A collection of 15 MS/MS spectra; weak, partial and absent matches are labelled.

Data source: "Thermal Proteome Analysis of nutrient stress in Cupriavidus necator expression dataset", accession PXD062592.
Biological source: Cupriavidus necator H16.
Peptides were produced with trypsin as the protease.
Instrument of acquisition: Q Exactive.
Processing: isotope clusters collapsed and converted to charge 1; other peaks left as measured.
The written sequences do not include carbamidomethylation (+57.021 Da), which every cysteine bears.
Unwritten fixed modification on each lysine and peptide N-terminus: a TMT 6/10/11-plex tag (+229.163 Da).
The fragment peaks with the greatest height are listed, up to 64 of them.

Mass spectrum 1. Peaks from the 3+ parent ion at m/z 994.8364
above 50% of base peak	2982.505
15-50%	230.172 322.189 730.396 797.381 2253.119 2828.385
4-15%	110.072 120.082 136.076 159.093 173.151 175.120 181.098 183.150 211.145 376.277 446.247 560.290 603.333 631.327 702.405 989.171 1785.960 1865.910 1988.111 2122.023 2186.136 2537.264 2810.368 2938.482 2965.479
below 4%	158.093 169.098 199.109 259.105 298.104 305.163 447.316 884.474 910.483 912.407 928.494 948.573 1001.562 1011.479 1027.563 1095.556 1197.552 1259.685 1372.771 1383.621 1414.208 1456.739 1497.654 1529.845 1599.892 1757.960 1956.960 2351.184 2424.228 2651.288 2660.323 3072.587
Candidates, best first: unassigned

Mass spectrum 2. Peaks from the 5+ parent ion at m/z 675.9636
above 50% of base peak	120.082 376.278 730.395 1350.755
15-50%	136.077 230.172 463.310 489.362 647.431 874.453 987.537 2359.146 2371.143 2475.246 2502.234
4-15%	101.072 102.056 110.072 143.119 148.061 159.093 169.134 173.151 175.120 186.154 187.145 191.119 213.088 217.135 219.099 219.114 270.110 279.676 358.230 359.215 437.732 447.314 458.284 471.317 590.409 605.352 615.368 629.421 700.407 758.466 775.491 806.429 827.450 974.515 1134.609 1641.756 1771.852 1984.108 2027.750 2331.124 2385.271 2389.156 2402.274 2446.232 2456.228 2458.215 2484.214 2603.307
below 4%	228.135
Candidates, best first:
1. QLSGDPFNNFISANDKGSLVQGTIK with a potassium ion in place of a proton (+37.956 Da); the site is not settled - 90%
Labelled peaks: y(1) 376.278, y(2) 489.362, y(3) 590.409, y(4) 647.431, y(5) 775.491, y(18) 2402.274, b(1) 358.230, b(2) 471.317, b(4) 615.368, b(5) 730.395, b(6) 827.450, b(7) 974.515, b(18) 2389.156, b(19) 2502.234, y(4)-H2O 629.421, y(5)-NH3 758.466, y(18)-NH3 2385.271, b(18)-H2O 2371.143, int(DP) 213.088, int(VQ) 228.135, int(GDP) 270.110, Q immonium 101.072, F immonium 120.082, tag ion 230.172

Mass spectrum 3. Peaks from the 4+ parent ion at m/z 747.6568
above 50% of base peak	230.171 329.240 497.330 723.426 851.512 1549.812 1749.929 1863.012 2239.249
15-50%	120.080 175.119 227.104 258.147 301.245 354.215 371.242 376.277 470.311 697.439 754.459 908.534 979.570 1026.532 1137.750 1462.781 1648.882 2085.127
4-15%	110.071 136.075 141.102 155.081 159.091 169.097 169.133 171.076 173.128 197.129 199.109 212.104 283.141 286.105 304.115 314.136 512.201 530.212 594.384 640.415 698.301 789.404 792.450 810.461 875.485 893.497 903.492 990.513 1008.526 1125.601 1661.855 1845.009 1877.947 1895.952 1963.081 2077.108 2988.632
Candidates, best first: unassigned

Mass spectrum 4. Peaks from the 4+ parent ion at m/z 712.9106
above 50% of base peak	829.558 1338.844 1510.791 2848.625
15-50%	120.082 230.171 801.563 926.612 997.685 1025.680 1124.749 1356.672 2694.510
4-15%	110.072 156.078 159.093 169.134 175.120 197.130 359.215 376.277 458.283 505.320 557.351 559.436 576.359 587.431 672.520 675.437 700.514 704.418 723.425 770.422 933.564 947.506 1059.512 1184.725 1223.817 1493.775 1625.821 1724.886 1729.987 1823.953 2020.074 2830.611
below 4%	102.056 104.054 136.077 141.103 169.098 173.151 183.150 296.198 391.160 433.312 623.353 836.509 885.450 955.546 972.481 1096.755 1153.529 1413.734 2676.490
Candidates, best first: not identified

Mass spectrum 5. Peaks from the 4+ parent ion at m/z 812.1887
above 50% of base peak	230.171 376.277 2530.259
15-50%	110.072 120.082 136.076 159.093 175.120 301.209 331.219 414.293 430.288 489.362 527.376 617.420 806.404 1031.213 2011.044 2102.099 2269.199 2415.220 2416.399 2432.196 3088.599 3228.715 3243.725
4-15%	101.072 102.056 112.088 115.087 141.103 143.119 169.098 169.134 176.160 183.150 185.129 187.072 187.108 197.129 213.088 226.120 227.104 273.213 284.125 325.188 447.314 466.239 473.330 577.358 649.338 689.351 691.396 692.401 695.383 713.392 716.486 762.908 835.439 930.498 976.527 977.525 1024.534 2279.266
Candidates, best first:
1. TVFNIGDGEWKDTSVVADDVQIK with a sodium ion in place of a proton (+21.982 Da); the site is not settled - 90%
Labelled peaks: y(1) 376.277, y(2) 489.362, y(3) 617.420, y(4) 716.486, y(11) 2+ 713.392, y(14) 3+ 695.383, b(1) 331.219, b(2) 430.288, b(3) 577.358, b(4) 691.396, b(7) 976.527, b(18) 2415.220, b(19) 2530.259, Q immonium 101.072, E immonium 102.056, F immonium 120.082, W immonium 159.093, tag ion 230.171, b(7) isotope 977.525

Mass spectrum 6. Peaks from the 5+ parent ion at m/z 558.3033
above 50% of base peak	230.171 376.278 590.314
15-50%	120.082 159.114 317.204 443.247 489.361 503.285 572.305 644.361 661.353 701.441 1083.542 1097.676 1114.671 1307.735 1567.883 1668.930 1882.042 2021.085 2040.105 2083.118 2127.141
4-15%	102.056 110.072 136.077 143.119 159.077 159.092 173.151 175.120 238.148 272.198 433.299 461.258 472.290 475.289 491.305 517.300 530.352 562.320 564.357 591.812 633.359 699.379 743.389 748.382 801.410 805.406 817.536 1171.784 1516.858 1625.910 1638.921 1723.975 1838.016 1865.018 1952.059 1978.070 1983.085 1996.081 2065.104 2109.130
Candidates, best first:
1. SWSASGTNVTGVSDKLPLDK, carrying a potassium ion in place of a proton (+37.956 Da) at an undetermined site - 90%
Labelled peaks: y(1) 376.278, y(2) 491.305, y(4) 701.441, y(6) 1171.784, y(10) 1567.883, y(11) 1668.930, y(13) 1882.042, y(14) 1983.085, y(15) 2040.105, y(16) 2127.141, b(1) 317.204, b(2) 503.285, b(3) 590.314, b(4) 661.353, b(5) 748.382, b(6) 805.406, y(7)-NH3 1307.735, y(13)-NH3 1865.018, y(16)-H2O 2109.130, b(3)-H2O 572.305, b(17)-H2O 2+ 1083.542, a(2) 475.289, a(3) 562.320, a(4) 633.359, int(SA) 159.077, W immonium 159.092, tag ion 230.171

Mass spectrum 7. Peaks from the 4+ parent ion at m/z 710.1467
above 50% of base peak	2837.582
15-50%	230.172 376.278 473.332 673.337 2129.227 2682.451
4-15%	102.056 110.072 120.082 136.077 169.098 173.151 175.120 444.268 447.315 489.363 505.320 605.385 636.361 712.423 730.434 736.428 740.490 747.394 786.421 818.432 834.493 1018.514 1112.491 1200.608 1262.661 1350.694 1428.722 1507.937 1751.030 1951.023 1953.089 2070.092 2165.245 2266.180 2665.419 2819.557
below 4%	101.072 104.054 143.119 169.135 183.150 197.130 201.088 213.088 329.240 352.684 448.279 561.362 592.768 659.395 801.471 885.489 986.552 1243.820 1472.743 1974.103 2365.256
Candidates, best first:
1. VDNDLVSDNEGALKFPAVPK with a sodium ion in place of a proton (+21.982 Da) (unlocalised) - 90%
Labelled peaks: y(1) 376.278, y(2) 473.332, y(5) 740.490, y(12) 1751.030, y(14) 1953.089, y(16) 2165.245, b(1) 329.240, b(2) 444.268, b(4) 673.337, b(5) 786.421, b(6) 885.489, b(14) 1951.023, b(17) 2266.180, b(18) 2365.256, parent 2837.582, F immonium 120.082, tag ion 230.172

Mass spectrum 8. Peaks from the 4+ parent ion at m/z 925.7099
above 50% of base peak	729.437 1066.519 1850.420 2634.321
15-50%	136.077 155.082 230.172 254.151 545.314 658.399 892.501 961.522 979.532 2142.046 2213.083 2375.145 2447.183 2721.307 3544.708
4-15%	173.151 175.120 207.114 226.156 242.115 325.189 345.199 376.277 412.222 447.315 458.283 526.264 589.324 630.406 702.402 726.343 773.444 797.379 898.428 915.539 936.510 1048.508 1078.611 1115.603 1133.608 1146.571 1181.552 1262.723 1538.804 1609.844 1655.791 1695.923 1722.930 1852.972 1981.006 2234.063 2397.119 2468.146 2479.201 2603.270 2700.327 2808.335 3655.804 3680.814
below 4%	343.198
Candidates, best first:
1. DLSLAYSPGVAYACEEIAKDPATAAEYTSR and a sodium ion in place of a proton (+21.982 Da), position not fixed by the fragments - 90%
Labelled peaks: y(1) 175.120, y(4) 526.264, y(6) 726.343, y(7) 797.379, y(8) 898.428, y(10) 1066.519, y(11) 1181.552, y(12) 1538.804, y(13) 1609.844, y(14) 1722.930, y(18) 2234.063, y(19) 2397.119, y(20) 2468.146, y(23) 2721.307, y(24) 2808.335, b(1) 345.199, b(2) 458.283, b(3) 545.314, b(4) 658.399, b(5) 729.437, b(6) 892.501, b(7) 979.532, b(9) 1133.608, b(20) 2634.321, y(10)-H2O 1048.508, b(7)-H2O 961.522, b(9)-H2O 1115.603, a(4) 630.406, parent 2+ 1850.420, int(PG) 155.082, int(SPG) 242.115, int(PGV) 254.151, int(PGVA) 325.189, int(PATAA) 412.222, Y immonium 136.077, tag ion 230.172

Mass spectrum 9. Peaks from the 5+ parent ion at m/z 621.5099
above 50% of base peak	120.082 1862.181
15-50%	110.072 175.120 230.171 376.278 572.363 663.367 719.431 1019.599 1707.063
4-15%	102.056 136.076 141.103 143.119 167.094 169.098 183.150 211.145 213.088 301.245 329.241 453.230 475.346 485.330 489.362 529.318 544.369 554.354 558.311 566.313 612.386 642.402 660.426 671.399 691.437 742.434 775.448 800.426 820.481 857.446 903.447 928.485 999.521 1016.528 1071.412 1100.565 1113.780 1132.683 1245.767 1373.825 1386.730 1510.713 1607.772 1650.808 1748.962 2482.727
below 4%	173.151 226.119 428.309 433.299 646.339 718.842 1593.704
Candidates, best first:
1. VVGSFTPAGESPNPAPDLTAAGHPIMFR + a calcium ion in place of two protons (+37.947 Da) (site open) - 90%
Labelled peaks: y(1) 175.120, y(3) 453.230, y(4) 566.313, y(5) 663.367, y(6) 800.426, y(7) 857.446, y(8) 928.485, y(9) 999.521, y(10) 1100.565, b(1) 329.241, b(2) 428.309, b(3) 485.330, b(4) 572.363, b(5) 719.431, b(6) 820.481, b(13) 1510.713, b(14) 1607.772, y(5)-NH3 646.339, b(4)-H2O 554.354, a(1) 301.245, a(4) 544.369, a(5) 691.437, int(PA-CO) 141.103, int(PA) 169.098, int(PI-CO) 183.150, int(PI) 211.145, int(PD) 213.088, int(PAG) 226.119, H immonium 110.072, F immonium 120.082, tag ion 230.171

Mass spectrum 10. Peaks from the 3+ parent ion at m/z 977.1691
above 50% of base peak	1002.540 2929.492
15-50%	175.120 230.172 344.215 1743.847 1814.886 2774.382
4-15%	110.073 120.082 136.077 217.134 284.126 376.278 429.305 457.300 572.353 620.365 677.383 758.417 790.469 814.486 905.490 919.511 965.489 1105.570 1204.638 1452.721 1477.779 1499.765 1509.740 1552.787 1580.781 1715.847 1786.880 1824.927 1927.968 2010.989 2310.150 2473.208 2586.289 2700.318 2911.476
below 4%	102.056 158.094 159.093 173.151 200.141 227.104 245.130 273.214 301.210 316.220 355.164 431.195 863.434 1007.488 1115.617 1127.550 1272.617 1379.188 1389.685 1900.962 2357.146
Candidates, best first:
1. NLYGLEGEVPEGAYAIPFGEANIVR plus a sodium ion in place of a proton (+21.982 Da), site not determined - 90%
Labelled peaks: y(1) 175.120, y(5) 572.353, y(7) 758.417, y(8) 905.490, y(9) 1002.540, y(10) 1115.617, y(14) 1477.779, y(16) 2+ 863.434, y(17) 1824.927, y(19) 2010.989, y(22) 2310.150, y(23) 2473.208, y(24) 2586.289, b(1) 344.215, b(2) 457.300, b(3) 620.365, b(4) 677.383, b(5) 790.469, b(6) 919.511, b(8) 1105.570, b(9) 1204.638, b(11) 1452.721, b(12) 1509.740, b(13) 1580.781, b(14) 1743.847, b(15) 1814.886, b(16) 1927.968, y(1)-NH3 158.094, a(1) 316.220, a(2) 429.305, a(13) 1552.787, a(14) 1715.847, a(15) 1786.880, parent 2929.492, int(PF-CO) 217.134, int(PF) 245.130, int(PFGE) 431.195, E immonium 102.056, F immonium 120.082, Y immonium 136.077, tag ion 230.172

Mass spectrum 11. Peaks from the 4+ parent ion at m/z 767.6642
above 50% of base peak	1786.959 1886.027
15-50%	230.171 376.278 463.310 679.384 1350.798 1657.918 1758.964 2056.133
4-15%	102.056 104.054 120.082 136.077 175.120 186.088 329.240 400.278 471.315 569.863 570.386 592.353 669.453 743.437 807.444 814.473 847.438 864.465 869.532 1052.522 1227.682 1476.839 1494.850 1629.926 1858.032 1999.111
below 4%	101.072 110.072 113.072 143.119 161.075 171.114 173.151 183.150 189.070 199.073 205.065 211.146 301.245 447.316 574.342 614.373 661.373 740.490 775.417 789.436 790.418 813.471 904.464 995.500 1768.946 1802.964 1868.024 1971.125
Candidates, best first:
1. VAAVVAELRPDGSYEVIGM[Oxidation]GQSESK with an M+1 precursor - 98%
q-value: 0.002
Labelled peaks: y(1) 376.278, y(2) 463.310, y(3) 592.353, y(4) 679.384, y(5) 807.444, y(6) 864.465, b(1) 329.240, b(2) 400.278, b(3) 471.315, b(4) 570.386, b(5) 669.453, b(6) 740.490, b(7) 869.532, b(9) 2+ 569.863, b(11) 1350.798, b(13) 1494.850, b(14) 1657.918, b(15) 1786.959, b(16) 1886.027, b(17) 1999.111, b(18) 2056.133, y(3)-H2O 574.342, y(4)-H2O 661.373, y(5)-H2O 789.436, y(5)-NH3 790.418, y(6)-NH3 847.438, b(13)-H2O 1476.839, b(15)-H2O 1768.946, b(16)-H2O 1868.024, a(1) 301.245, a(14) 1629.926, a(15) 1758.964, a(16) 1858.032, a(17) 1971.125, int(AV-CO) 143.119, int(AV) 171.114, int(GQ) 186.088, int(GM[Oxidation]) 205.065, Q immonium 101.072, E immonium 102.056, M immonium 104.054, Y immonium 136.077, tag ion 230.171

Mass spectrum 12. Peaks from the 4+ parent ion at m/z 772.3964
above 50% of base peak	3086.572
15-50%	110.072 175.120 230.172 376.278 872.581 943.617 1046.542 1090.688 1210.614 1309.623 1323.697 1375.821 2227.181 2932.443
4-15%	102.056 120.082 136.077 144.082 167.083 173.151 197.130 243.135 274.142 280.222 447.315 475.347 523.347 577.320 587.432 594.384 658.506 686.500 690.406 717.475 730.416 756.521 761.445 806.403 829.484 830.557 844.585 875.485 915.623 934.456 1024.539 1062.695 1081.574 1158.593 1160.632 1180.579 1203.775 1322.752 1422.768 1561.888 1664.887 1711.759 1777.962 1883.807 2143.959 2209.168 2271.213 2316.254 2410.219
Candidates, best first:
1. KVWAFLGDGETDEPESLGAIGMAGR, carrying a sodium ion in place of a proton (+21.982 Da) at an undetermined site - 40%
2. other - 60%
Labelled peaks: y(1) 175.120, y(12) 1180.579, y(13) 1309.623, y(17) 1711.759, y(19) 1883.807, y(21) 2143.959, b(1) 587.432, b(2) 686.500, b(3) 872.581, b(4) 943.617, b(5) 1090.688, b(6) 1203.775, b(8) 1375.821, b(10) 1561.888, b(12) 1777.962, a(2) 658.506, a(3) 844.585, a(4) 915.623, a(5) 1062.695, parent 3086.572, E immonium 102.056, F immonium 120.082, tag ion 230.172

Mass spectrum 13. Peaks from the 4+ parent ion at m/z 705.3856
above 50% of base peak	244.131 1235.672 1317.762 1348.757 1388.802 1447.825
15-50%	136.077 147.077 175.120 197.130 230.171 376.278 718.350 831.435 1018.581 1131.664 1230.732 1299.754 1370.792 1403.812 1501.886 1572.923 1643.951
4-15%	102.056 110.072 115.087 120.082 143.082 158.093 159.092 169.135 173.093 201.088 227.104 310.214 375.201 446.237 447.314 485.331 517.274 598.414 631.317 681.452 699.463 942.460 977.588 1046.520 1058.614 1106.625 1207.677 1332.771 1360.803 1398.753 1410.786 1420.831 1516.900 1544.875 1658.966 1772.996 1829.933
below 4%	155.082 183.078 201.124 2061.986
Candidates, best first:
1. AALLTYGAPFADQPDGDRFVVIPR - 70%
2. other - 30%
Labelled peaks: y(1) 175.120, y(9) 1058.614, y(12) 1398.753, b(3) 485.331, b(4) 598.414, b(5) 699.463, y(1)-NH3 158.093, b(5)-H2O 681.452, F immonium 120.082, Y immonium 136.077, tag ion 230.171

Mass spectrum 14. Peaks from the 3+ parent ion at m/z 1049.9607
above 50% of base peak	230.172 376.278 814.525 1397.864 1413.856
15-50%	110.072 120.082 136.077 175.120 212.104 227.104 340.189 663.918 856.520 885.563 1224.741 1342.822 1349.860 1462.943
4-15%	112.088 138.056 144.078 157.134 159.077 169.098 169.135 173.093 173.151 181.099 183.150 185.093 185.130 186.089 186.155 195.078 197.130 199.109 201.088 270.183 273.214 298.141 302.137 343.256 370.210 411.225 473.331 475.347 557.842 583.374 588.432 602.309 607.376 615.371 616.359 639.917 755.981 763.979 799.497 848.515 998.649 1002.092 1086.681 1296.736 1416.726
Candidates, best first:
1. M[Oxidation]ADKPLVLALANPNPEIAPELVK with an M+1 precursor - 75%
2. MADKP[Oxidation]LVLALANPNPEIAPELVK with an M+1 precursor - 10%
3. other - 15%
The peaks do not settle the modification site.
Labelled peaks (best match): y(1) 376.278, y(2) 475.347, y(3) 588.432, y(5) 814.525, y(6) 885.563, y(7) 998.649, y(9) 1224.741, b(7) 2+ 615.371, b(8) 1342.822, b(9) 1413.856, b(10) 2+ 763.979, b(11) 2+ 799.497, b(12) 2+ 856.520, b(9)-CH4SO 1349.860, b(10)-CH4SO 1462.943, b(15)-NH3 2+ 1002.092, int(APE) 298.141, int(PEI) 340.189, int(ALAN) 370.210, int(PEIA) 411.225, tag ion 230.172

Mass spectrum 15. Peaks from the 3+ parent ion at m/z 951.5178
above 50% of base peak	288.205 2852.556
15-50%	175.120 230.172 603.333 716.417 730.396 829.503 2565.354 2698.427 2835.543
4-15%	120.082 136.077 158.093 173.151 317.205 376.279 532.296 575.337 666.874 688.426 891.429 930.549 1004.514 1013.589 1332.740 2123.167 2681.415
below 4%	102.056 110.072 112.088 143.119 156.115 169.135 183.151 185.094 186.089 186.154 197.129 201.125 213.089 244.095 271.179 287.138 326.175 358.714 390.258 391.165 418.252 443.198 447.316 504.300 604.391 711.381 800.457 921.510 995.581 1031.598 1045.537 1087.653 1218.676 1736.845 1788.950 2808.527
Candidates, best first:
1. STNAILTTFNEVNMKPVMDLR - 99%
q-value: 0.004
Labelled peaks: y(1) 175.120, y(2) 288.205, y(6) 730.396, y(7) 1087.653, y(9) 1332.740, y(9) 2+ 666.874, b(1) 317.205, b(2) 418.252, b(3) 532.296, b(4) 603.333, b(5) 716.417, b(6) 829.503, b(7) 930.549, b(8) 1031.598, b(15) 2123.167, b(19) 2565.354, y(1)-NH3 158.093, y(2)-NH3 271.179, b(8)-H2O 1013.589, a(2) 390.258, a(3) 504.300, a(4) 575.337, a(5) 688.426, parent 2852.556, int(PV-CO) 169.135, int(NA) 186.089, int(PV) 197.129, int(NE) 244.095, int(TNA) 287.138, int(FNE) 391.165, int(PVMD) 443.198, E immonium 102.056, R-NH3 immonium 112.088, F immonium 120.082, tag ion 230.172